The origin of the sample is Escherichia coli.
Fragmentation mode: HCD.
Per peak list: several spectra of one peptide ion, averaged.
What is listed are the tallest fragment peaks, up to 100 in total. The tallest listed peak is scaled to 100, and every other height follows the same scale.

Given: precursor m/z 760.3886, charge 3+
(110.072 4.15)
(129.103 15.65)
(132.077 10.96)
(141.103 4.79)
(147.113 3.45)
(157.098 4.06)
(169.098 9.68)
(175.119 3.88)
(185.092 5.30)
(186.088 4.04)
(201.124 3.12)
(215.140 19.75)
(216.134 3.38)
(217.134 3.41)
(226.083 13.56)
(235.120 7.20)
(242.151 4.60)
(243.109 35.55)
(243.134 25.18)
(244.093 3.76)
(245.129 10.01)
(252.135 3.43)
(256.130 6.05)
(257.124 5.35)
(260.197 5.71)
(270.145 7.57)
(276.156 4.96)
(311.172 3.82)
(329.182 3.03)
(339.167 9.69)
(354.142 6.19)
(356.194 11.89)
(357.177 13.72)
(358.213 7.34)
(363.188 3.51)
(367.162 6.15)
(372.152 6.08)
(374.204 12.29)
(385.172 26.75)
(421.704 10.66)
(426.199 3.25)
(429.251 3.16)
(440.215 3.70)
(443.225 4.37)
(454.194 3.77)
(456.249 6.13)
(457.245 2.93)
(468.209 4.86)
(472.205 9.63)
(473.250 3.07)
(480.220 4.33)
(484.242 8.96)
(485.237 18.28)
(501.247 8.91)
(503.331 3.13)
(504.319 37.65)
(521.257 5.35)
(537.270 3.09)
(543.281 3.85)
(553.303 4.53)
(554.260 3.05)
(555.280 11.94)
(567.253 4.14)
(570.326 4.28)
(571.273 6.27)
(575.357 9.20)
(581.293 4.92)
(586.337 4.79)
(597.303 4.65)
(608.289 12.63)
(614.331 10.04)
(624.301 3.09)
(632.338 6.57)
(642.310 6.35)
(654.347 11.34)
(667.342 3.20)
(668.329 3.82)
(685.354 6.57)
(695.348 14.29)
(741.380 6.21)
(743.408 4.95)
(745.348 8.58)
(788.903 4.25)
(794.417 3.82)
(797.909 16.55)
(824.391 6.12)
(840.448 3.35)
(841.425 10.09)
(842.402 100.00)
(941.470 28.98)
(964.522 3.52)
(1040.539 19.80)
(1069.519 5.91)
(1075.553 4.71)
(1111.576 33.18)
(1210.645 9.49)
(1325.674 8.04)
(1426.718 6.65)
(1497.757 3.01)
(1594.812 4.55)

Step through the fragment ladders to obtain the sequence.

The precursor ion (m/z 760.3886, charge 3+) has a neutral mass of 2278.144 Da.

For the y series, read from the C-terminus and start from water plus a proton (19.018):
y2 276.156: +257.138 = possibly E + K, or R + T (order not shown)
y3 363.188: +87.032 = S
y5 521.257: +158.069 = possibly A + S, or G + T (order not shown)
y6 608.289: +87.032 = S
y7 745.348: +137.059 = H
y8 842.402: +97.054 = P
y9 941.470: +99.068 = V
y10 1040.539: +99.069 = V
y11 1111.576: +71.037 = A
y12 1210.645: +99.069 = V
y13 1325.674: +115.029 = D
y14 1426.718: +101.044 = T
y15 1497.757: +71.039 = A
y16 1594.812: +97.055 = P
Beyond the last y ion, up to the whole peptide (MH+): 684.34 = an open gap

b ladder, read from the N-terminal end, beginning with a proton (1.007):
b2 243.134: +242.127 = possibly E + L/I, or K + N (order not shown)
b3 357.177: +114.043 = N
b4 485.237: +128.060 = Q
b6 685.354: +200.117 = possibly L/I + S, or T + V (order not shown)
b? 1069.519: +384.165 = an open gap

Putting the steps together: <gap 242.127>NQ<gap 200.117>PATDVAVVPHS<gap 158.069>S<gap 257.138>. This is not a full sequence.

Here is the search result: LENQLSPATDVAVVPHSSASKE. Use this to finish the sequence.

Gap 242.127 -> LE (242.127)
Gap 200.117 -> LS (200.116)
Gap 158.069 -> SA (158.069)
Gap 257.138 -> KE (257.138)
Calculated mass 2278.144 Da; observed 2278.144 Da.

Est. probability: 0.99
Marked peaks: 110.072 = imm. H, 141.103 = int(PA-CO), 157.098 = int(SP-CO), 169.098 = int(PA), 185.092 = int(SP), 201.124 = int(LS), 215.140 = a(2), 216.134 = int(SK), 226.083 = int(EN-H2O), 235.120 = int(PH), 242.151 = int(QL), 243.109 = int(NQ), 243.134 = b(2), 244.093 = int(EN), 252.135 = int(PAT-H2O), 256.130 = int(SPA), 270.145 = int(PAT), 276.156 = y(2), 329.182 = a(3), 339.167 = b(3)-H2O, 354.142 = int(ENQ-H2O), 356.194 = int(NQL), 357.177 = b(3), 363.188 = y(3), 372.152 = int(ENQ), 374.204 = int(SASK), 385.172 = int(PATD), 421.704 = y(8)++, 443.225 = int(NQLS), 457.245 = a(4), 468.209 = b(4)-NH3, 480.220 = int(PHSSA), 484.242 = int(PATDV), 485.237 = b(4), 521.257 = y(5), 555.280 = int(PATDVA), 567.253 = int(PHSSAS), 581.293 = b(5)-NH3, 608.289 = y(6), 667.342 = b(6)-H2O, 668.329 = b(6)-NH3, 685.354 = b(6), 745.348 = y(7), 788.903 = y(16)-H2O++, 797.909 = y(16)++, 824.391 = y(8)-H2O, 841.425 = y(17)++, 842.402 = y(8), 941.470 = y(9), 1040.539 = y(10), 1069.519 = b(10), 1111.576 = y(11), 1210.645 = y(12), 1325.674 = y(13), 1426.718 = y(14), 1497.757 = y(15), 1594.812 = y(16)